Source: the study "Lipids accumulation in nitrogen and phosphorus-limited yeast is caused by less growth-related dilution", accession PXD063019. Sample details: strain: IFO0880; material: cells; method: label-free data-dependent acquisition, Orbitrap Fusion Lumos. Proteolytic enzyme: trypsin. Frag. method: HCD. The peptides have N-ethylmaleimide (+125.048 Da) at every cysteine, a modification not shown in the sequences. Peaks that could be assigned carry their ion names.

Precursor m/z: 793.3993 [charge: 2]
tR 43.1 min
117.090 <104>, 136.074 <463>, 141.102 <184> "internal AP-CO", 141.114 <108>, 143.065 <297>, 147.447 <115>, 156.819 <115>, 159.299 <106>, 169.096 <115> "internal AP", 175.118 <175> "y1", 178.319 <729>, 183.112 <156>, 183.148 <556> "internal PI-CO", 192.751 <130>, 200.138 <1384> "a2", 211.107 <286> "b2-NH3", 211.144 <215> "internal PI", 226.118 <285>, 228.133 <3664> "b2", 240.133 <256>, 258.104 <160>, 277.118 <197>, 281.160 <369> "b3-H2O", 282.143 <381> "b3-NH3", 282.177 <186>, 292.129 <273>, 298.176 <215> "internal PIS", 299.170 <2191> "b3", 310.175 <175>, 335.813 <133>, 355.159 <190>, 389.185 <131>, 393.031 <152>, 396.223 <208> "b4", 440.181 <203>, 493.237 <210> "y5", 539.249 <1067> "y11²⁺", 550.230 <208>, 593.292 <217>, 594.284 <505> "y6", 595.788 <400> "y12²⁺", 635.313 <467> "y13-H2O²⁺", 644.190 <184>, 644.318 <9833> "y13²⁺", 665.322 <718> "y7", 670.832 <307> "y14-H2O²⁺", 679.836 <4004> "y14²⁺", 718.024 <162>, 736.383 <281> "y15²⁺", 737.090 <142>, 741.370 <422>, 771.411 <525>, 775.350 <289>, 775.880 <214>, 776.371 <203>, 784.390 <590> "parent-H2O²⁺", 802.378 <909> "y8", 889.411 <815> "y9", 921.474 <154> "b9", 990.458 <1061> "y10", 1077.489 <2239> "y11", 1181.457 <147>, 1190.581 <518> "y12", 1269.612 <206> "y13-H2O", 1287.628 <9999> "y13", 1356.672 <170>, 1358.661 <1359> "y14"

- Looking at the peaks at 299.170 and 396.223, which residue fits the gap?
  The spacing of 97.053 matches proline (P), whose residue mass is 97.053.

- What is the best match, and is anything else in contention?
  {"NLAPISTSHATSSGSR": "99%"}

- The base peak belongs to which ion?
  Peak at m/z 1287.628, assigned y13: the last 13 residues (PISTSHATSSGSR), charge 1+.

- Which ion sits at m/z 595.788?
  The peak at m/z 595.788 is assigned to y12²⁺, which represents the last 12 residues (ISTSHATSSGSR), charge 2+.